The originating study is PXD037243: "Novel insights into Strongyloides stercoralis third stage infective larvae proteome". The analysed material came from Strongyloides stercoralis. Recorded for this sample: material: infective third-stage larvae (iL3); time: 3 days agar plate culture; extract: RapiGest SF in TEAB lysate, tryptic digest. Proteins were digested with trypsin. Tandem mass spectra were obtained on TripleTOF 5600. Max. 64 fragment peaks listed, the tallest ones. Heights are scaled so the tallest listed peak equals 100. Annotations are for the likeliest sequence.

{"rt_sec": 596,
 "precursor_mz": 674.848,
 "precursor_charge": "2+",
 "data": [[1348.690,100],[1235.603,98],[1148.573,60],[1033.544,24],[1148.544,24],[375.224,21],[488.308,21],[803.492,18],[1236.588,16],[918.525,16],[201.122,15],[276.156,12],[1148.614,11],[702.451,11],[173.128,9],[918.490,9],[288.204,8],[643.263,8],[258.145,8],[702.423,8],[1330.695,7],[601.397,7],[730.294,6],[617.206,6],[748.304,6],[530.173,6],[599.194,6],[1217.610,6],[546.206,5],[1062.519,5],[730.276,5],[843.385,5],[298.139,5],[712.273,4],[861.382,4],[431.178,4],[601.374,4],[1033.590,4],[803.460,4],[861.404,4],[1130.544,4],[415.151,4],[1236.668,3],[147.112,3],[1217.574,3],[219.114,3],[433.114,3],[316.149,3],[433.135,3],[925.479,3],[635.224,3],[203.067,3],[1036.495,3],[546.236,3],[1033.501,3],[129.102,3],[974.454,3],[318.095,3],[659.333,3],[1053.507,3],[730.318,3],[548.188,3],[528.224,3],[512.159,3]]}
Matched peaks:
mz,ion
129.102,y1-H2O+
147.112,y1+
173.128,a2+
201.122,b2+
203.067,int SD
258.145,y2-H2O+
276.156,y2+
298.139,b3-H2O+
316.149,b3+
318.095,int SDD
375.224,y3+
431.178,b4+
488.308,y4+
546.206,b5+
601.397,y5+
702.451,y6+
730.294,b7-H2O+
748.304,b7+
803.492,y7+
843.385,b8-H2O+
861.382,b8+
918.525,y8+
974.454,b9+
1033.544,y9+
1130.544,y10-H2O+
1148.573,y10+
1217.574,y11-H2O+
1235.603,y11+
1348.690,precursor+
Ranked matches:
1. ISDDDTTIIVEK	0.99
PTMs: none | Calculated monoisotopic mass: 1347.6769 Da | Share of listed intensity explained: 71% | Precursor neutral mass: 1347.681 Da